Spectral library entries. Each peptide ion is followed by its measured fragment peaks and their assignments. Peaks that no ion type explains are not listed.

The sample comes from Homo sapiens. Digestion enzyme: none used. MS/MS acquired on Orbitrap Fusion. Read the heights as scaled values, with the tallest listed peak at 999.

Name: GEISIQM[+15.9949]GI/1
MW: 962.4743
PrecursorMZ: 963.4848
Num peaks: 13
187.07 114 b2
189.12 304 y2
272.16 75 a3
300.16 160 b3
329.18 114 internal-SIQ
336.16 371 y3
369.18 634 b4-H2O
387.19 369 b4
446.21 999 y4-H2O
464.22 157 y4
476.22 136 internal-SIQM[+15.9949]
482.26 97 b5-H2O
600.34 126 y6-CH4SO
Conf.: near certain, 99%

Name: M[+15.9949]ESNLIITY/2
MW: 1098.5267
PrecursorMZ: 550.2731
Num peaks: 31
102.06 55 E immonium
136.08 446 Y immonium
182.08 416 y1
187.14 96 internal-IT-CO
197.13 29 internal-IT-H2O
213.09 22 b2-CH4SO
215.14 144 internal-IT
249.09 25 a2
259.08 21 b2-H2O
265.12 197 y2-H2O
277.09 122 b2
283.13 559 y2
315.17 92 internal-SNL
364.12 55 b3
378.20 42 y3-H2O
444.21 63 internal-ESNL
460.15 82 b4-H2O
478.16 210 b4
527.25 128 b5-CH4SO
563.25 113 a5
573.23 100 b5-H2O
574.22 102 b5-NH3
591.25 999 b5
640.33 155 b6-CH4SO
676.33 76 a6
686.32 90 b6-H2O
687.30 120 b6-NH3
704.33 260 b6
753.42 23 b7-CH4SO
800.39 23 b7-NH3
817.41 18 b7
Conf.: near certain, 99%